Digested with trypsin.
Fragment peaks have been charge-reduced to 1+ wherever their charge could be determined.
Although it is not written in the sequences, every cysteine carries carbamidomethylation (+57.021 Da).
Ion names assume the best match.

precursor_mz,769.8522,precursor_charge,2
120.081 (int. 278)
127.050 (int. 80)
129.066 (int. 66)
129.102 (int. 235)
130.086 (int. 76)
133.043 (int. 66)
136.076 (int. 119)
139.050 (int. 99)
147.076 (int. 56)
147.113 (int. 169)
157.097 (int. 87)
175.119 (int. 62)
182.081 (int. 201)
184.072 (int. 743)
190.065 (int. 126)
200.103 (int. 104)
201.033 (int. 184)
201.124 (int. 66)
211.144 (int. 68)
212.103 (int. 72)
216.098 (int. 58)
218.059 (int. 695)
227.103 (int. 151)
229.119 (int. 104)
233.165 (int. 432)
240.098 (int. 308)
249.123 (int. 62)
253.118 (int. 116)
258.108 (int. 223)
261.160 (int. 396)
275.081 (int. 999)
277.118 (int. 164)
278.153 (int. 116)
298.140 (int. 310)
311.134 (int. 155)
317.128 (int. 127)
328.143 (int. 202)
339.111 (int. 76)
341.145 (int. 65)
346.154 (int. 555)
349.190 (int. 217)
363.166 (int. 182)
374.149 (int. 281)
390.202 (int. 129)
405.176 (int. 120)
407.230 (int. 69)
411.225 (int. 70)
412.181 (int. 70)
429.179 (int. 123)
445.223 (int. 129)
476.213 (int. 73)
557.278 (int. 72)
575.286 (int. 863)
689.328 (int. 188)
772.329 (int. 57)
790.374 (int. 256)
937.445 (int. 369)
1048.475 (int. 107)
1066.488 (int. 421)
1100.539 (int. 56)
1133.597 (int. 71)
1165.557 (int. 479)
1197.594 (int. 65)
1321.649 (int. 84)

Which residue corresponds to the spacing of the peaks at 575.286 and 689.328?
A residue mass of 114.043, that of asparagine (N), matches the observed gap of 114.042.

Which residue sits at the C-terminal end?
K, that is, lysine.

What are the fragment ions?
147.113 = y1 | 278.153 = y2 | 349.190 = y3 | 575.286 = y5 | 689.328 = y6 | 790.374 = y7 | 937.445 = y8 | 1066.488 = y9 | 1165.557 = y10 | 1321.649 = y12 | 218.059 = b2 | 275.081 = b3 | 374.149 = b4 | 129.102 = y1-18 | 130.086 = y1-17 | 557.278 = y5-18 | 1048.475 = y9-18 | 190.065 = a2 | 346.154 = a4 | 157.097 = int. GV | 201.124 = int. VE-28 | 212.103 = int. NP | 216.098 = int. TN | 227.103 = int. PE | 229.119 = int. VE | 249.123 = int. FT | 277.118 = int. EF | 298.140 = int. PEA | 317.128 = int. CGV | 341.145 = int. NPE | 363.166 = int. FTN | 412.181 = int. NPEA | 429.179 = int. PEAM | 120.081 = imm(F) | 133.043 = imm(C(cam))

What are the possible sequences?
GCGVVEFTNPEAMK [99%]

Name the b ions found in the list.
b2, b3 and b4.